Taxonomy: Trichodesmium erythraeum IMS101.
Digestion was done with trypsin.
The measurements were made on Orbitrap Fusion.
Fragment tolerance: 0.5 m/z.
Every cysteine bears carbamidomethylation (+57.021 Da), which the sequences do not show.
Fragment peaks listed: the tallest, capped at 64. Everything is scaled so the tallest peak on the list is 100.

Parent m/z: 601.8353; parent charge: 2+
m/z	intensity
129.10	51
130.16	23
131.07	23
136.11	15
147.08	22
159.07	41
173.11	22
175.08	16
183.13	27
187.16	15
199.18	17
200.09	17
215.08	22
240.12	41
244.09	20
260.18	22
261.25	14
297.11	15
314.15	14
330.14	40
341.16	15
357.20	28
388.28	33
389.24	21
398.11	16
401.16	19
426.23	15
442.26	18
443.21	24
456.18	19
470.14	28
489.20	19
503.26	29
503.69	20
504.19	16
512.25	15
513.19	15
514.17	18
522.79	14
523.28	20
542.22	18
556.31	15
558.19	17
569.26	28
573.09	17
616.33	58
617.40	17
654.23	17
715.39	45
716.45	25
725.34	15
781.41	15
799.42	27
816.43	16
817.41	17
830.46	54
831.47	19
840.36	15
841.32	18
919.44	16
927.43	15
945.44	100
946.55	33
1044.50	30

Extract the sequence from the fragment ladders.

Precursor: m/z 601.8353; charge: 2+; neutral mass: 1201.656 Da.

y ladder as read from the C-terminus, with water plus a proton (19.018) as the base:
y1 147.08: +128.06 = K/Q
y2 260.18: +113.10 = L/I
y3 388.28: +128.10 = K/Q
y4 503.26: +114.98 = D
y5 616.33: +113.07 = L/I
y6 715.39: +99.06 = V
y7 830.46: +115.07 = D
y8 945.44: +114.98 = D
y9 1044.50: +99.06 = V
Delta (MH+ - last y): 158.16 = perhaps A + S, or G + T (order unknown)

These singly charged ions give only part of the sequence: [gap 158.16]VDDVLD(K/Q)L(K/Q). L = Leu or Ile.

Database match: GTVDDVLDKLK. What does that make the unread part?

158.16: GT, 158.069 by calculation
Total: 1201.655 Da calculated, 1201.656 Da from the precursor.

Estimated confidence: 99%
Labelled peaks:
129.10  y1-18
147.08  y1
159.07  b2
240.12  b3-18
260.18  y2
388.28  y3
470.14  b5-18
503.26  y4
522.79  y9^2
569.26  b6-18
616.33  y5
617.40  y5 iso1
715.39  y6
716.45  y6 iso1
830.46  y7
831.47  y7 iso1
927.43  y8-18
945.44  y8
946.55  y8 iso1
1044.50  y9